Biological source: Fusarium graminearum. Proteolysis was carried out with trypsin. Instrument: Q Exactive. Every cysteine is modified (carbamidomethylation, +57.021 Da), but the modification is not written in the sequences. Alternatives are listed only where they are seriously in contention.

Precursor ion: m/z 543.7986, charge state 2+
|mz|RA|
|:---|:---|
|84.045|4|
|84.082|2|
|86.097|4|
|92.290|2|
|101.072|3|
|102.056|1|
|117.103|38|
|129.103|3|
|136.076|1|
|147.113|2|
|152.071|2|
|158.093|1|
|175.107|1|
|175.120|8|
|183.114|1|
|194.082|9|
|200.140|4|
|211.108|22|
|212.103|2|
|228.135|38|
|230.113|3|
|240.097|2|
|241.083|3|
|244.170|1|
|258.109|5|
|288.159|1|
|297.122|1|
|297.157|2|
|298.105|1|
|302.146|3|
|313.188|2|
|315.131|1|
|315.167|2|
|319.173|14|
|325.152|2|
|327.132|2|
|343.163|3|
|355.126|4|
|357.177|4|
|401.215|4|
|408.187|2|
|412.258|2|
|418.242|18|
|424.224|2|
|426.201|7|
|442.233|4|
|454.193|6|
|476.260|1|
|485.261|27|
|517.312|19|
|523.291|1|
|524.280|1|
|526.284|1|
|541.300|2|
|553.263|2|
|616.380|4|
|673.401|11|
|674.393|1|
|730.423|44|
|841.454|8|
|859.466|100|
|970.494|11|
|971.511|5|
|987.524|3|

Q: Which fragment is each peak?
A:
* 175.120 = y1
* 319.173 = y3
* 418.242 = y4
* 517.312 = y5
* 616.380 = y6
* 673.401 = y7
* 730.423 = y8
* 859.466 = y9
* 987.524 = y10
* 228.135 = b2
* 357.177 = b3
* 158.093 = y1-NH3
* 302.146 = y3-NH3
* 401.215 = y4-NH3
* 841.454 = y9-H2O
* 970.494 = y10-NH3
* 485.261 = y10-H2O++
* 211.108 = b2-NH3
* 454.193 = b5-NH3
* 553.263 = b6-NH3
* 200.140 = a2
* 230.113 = internal QE-CO
* 240.097 = internal QE-H2O
* 258.109 = internal QE
* 297.122 = internal QEG-H2O
* 313.188 = internal GGVV
* 315.131 = internal QEG
* 343.163 = internal EGGV
* 84.045 = immonium E-H2O
* 101.072 = immonium Q
* 102.056 = immonium E

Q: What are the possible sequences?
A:
1. VQEGGVVVGSR | confident

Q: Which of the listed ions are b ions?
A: b2 and b3.

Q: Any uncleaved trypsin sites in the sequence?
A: None.